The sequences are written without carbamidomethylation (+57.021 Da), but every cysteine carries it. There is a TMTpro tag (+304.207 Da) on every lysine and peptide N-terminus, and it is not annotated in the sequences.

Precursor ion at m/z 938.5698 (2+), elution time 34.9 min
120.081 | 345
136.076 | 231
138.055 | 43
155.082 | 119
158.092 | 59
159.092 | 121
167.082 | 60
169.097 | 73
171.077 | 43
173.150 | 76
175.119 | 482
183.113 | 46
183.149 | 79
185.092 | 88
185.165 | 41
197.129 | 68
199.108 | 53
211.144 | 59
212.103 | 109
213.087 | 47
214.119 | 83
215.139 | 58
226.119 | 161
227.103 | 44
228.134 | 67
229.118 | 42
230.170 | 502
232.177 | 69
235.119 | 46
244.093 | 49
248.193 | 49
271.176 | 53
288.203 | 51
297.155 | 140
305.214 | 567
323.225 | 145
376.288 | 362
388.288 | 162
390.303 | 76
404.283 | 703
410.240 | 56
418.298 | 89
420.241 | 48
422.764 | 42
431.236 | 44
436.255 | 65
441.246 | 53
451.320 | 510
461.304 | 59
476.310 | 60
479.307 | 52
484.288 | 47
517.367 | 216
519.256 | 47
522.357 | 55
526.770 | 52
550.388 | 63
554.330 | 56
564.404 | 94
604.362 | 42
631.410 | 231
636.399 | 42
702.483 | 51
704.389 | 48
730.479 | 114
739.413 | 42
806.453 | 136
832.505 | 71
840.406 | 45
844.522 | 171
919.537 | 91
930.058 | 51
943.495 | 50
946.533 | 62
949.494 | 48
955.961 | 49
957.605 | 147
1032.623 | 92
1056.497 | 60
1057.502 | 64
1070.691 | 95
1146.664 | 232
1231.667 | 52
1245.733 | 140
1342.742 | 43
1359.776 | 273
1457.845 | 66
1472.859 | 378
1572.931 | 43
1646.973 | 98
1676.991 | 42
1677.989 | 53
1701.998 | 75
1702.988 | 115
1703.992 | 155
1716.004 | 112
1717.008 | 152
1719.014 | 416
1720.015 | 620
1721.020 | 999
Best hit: VINVNLIGTFNVIR
Confidence in the match: almost certain, 99%
Elemental formula: C80[13C]7H147N21[15N]2O22
Explained intensity: 39%
Matched peaks: 175.119 (y1 +R); 288.203 (y2 +I); 806.453 (y7); 919.537 (y8 +I); 1032.623 (y9 +L); 1146.664 (y10 +N); 1245.733 (y11 +V); 1359.776 (y12 +N); 1472.859 (y13 +I); 404.283 (b1 +V); 517.367 (b2 +I); 631.410 (b3 +N); 730.479 (b4 +V); 844.522 (b5 +N); 957.605 (b6 +L); 1070.691 (b7 +I); 158.092 (y1-NH3); 271.176 (y2-NH3); 484.288 (y4-NH3); 1342.742 (y12-NH3); 376.288 (a1); 702.483 (a4); 930.058 (prec-NH3 2+); 441.246 (internal INVN); 120.081 (imm F); 305.214 (whole tag)

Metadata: Species sampled: Mus musculus. Sample details: strain: C57BL/6J; material: embryonic heart ventricle; time: embryonic day 15.5; multiplexed genotypes: wild type and homozygous Actn2 p.Met228Thr (6 each). Protease for the digest: trypsin. What were the spectra measured on? Q Exactive HF.